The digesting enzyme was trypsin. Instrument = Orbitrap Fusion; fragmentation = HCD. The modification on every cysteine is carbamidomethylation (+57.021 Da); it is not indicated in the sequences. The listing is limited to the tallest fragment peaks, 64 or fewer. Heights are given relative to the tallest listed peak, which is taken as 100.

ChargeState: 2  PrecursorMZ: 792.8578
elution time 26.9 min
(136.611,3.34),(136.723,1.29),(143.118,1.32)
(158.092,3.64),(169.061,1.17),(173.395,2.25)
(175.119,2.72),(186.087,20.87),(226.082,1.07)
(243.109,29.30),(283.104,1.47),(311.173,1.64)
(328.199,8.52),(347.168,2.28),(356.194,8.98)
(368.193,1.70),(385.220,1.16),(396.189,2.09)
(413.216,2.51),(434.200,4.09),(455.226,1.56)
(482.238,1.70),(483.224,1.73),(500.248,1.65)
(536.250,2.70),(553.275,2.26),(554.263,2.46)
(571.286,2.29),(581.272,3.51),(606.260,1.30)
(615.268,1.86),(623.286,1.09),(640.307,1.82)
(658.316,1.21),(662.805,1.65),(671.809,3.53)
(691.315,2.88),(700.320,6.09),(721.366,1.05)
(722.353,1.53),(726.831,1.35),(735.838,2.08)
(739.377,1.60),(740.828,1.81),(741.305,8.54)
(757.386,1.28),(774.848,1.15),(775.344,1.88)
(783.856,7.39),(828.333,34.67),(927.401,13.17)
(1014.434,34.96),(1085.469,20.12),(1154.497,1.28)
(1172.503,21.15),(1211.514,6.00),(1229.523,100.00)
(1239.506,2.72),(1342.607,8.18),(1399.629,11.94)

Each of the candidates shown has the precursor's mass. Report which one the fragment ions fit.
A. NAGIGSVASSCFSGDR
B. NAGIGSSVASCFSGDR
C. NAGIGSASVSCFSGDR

C: NAGIGSASVSCFSGDR. Matched b and y ions stand at 21 for A, 21 for B and 25 for C.

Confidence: secure, 99%
Peak assignments: {"a_2": 158.092, "b_2-NH3": 169.061, "y_1": 175.119, "b_2": 186.087, "b_3-NH3": 226.082, "b_3": 243.109, "a_4": 328.199, "y_3": 347.168, "b_4": 356.194, "a_5": 385.220, "b_5-NH3": 396.189, "b_5": 413.216, "y_4": 434.200, "b_6-H2O": 482.238, "b_6-NH3": 483.224, "b_6": 500.248, "b_7-H2O": 553.275, "b_7-NH3": 554.263, "b_7": 571.286, "y_5": 581.272, "y_12-H2O 2+": 606.260, "y_12 2+": 615.268, "b_8-H2O": 640.307, "b_8": 658.316, "y_13-H2O 2+": 662.805, "y_13 2+": 671.809, "y_14-H2O 2+": 691.315, "y_14 2+": 700.320, "y_15-H2O 2+": 726.831, "y_15 2+": 735.838, "b_9-H2O": 739.377, "y_6": 741.305, "b_9": 757.386, "parent-H2O 2+": 783.856, "y_7": 828.333, "y_8": 927.401, "y_9": 1014.434, "y_10": 1085.469, "y_11-H2O": 1154.497, "y_11": 1172.503, "y_12-H2O": 1211.514, "y_12": 1229.523, "y_13": 1342.607, "y_14": 1399.629}